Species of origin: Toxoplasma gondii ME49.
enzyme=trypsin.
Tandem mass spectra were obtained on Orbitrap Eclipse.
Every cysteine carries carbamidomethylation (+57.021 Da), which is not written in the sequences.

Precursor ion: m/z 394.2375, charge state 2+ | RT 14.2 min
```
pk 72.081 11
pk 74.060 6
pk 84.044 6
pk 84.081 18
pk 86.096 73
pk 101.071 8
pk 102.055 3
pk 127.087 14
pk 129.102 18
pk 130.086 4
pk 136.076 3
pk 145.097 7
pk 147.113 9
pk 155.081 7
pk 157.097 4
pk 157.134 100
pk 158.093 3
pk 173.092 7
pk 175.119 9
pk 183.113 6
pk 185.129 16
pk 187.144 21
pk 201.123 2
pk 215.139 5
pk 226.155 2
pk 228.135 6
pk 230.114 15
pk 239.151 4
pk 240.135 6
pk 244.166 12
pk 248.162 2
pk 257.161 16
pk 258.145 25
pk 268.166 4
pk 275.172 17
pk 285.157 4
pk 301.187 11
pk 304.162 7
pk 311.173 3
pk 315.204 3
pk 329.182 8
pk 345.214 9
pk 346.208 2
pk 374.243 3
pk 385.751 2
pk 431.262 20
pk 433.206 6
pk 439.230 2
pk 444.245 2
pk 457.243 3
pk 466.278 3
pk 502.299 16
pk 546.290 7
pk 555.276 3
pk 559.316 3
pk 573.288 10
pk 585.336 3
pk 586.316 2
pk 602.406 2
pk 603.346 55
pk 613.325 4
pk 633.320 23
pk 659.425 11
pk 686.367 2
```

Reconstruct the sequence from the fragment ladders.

The 2+ precursor at m/z 394.2375 corresponds to a neutral mass of 786.460 Da.

Reading the y ions from the C-terminus, with water plus a proton (19.018) as the start:
y1 147.113: +128.095 = K
y2 275.172: +128.059 = Q
y3 374.243: +99.071 = V
y4 431.262: +57.019 = G
y5 502.299: +71.037 = A
y6 603.346: +101.047 = T
Gap from the last y ion to MH+: 184.12 = a mass that would fit A + L/I

Reading, N- to C-terminus: {184.12}TAGVQK (unresolved stretches are given as masses).

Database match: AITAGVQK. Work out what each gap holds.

184.12: AI, 184.121 by calculation
The whole peptide comes to 786.460 Da, against 786.460 measured.

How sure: almost certain
Assigned peaks: 72.081 [imm. V]; 74.060 [imm. T]; 84.044 [imm. Q-NH3]; 84.081 [imm. K-NH3]; 86.096 [imm. L/I]; 101.071 [imm. Q]; 129.102 [y1-H2O]; 130.086 [y1-NH3]; 145.097 [int. TA-CO]; 147.113 [y1]; 155.081 [int. TA-H2O]; 157.097 [int. GV]; 157.134 [a2]; 173.092 [int. TA]; 185.129 [b2]; 187.144 [int. IT-CO]; 215.139 [int. IT]; 228.135 [int. VQ]; 230.114 [int. TAG]; 257.161 [y2-H2O]; 258.145 [y2-NH3]; 268.166 [b3-H2O]; 275.172 [y2]; 285.157 [int. GVQ]; 329.182 [int. TAGV]; 374.243 [y3]; 431.262 [y4]; 502.299 [y5]; 585.336 [y6-H2O]; 586.316 [y6-NH3]; 603.346 [y6]